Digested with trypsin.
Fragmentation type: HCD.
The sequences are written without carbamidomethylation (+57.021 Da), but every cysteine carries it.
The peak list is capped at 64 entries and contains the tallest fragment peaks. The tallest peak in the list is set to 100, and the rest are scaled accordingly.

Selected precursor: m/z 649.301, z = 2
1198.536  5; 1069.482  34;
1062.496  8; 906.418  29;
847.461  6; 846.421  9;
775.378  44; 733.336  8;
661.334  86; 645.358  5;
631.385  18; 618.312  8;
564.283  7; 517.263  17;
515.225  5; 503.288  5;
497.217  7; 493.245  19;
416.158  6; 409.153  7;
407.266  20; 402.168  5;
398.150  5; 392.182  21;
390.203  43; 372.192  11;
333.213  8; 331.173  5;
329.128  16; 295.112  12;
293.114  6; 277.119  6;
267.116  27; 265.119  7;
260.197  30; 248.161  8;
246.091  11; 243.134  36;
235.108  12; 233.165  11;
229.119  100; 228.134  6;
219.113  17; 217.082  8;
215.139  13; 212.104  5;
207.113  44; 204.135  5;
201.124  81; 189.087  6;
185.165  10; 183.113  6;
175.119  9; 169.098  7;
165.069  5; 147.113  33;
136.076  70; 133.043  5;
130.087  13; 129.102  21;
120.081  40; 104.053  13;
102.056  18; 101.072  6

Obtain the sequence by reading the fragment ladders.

A precursor at m/z 649.301 with charge 2+ means a neutral mass of 1296.587 Da.

y fragments, read from the C-terminus, starting with one water and one proton (19.018):
y1 147.113: +128.095 = K
y3 333.213: +186.100 = perhaps S + V (order unknown)
y4 493.245: +160.032 = C(+57.02)
y5 564.283: +71.038 = A
y6 661.334: +97.051 = P
y7 775.378: +114.044 = N
y8 906.418: +131.040 = M
y9 1069.482: +163.064 = Y
y10 1198.536: +129.054 = E
Last y ion to MH+: 99.06 = V

For the b series, read from the N-terminus and start from a proton (1.007):
b2 229.119: +228.112 = perhaps D + L/I, or E + V, or M + P (order unknown)
b3 392.182: +163.063 = Y

These singly charged ions give only part of the sequence: VEYMNPAC<186.100>K.

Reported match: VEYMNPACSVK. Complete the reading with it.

SV accounts for the 186.100 gap (calc. 186.100).
The whole peptide comes to 1296.584 Da, against 1296.587 measured.

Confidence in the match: secure
Peak labels:
ion	m/z
y1+	147.113
y3+	333.213
y4+	493.245
y5+	564.283
y6+	661.334
y6++	331.173
y7+	775.378
y8+	906.418
y9+	1069.482
y10+	1198.536
b2+	229.119
b3+	392.182
y1-H2O+	129.102
y1-NH3+	130.087
a2+	201.124
PA internal	169.098
NP internal	212.104
MN internal	246.091
EY-CO internal	265.119
YM-CO internal	267.116
EY internal	293.114
YM internal	295.112
PAC internal	329.128
YMN internal	409.153
PACS internal	416.158
immonium E	102.056
immonium M	104.053
immonium C(cam)	133.043
immonium Y	136.076